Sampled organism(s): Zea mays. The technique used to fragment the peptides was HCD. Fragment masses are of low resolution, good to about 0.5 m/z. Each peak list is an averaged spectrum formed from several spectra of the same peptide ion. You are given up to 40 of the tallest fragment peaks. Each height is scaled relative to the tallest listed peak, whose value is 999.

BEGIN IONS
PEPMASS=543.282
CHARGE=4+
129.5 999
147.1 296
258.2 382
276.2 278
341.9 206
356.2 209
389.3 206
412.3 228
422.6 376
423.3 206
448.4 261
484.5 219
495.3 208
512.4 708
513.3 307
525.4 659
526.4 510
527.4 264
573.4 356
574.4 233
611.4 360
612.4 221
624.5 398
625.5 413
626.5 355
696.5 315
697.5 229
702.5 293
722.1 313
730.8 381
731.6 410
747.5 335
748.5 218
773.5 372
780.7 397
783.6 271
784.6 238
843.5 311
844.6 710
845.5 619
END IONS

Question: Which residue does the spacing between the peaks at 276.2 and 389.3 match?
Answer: The spacing of 113.1 matches leucine or isoleucine (L/I), whose residue mass is 113.1.

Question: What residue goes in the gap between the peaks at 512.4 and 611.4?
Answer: A difference of 99.0 is observed; it matches valine (V), residue mass 99.1.

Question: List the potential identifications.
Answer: KVM[Oxidation]HVVEEDADKAEALIEK, 99%

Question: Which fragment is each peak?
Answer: y1 (147.1), y2 (276.2), y3 (389.3), b4-NH3 (495.3), b4 (512.4), b4 M+1 (513.3), y5 (573.4), b5 (611.4), y6 (702.5), y13++ (730.8), y7 (773.5), y14++ (780.7)

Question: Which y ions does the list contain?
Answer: y1, y2, y3, y5, y6, y7, y13 and y14.

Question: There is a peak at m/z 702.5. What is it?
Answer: m/z 702.5 is assigned as y6, that is, the last 6 residues (EALIEK), charge 1+.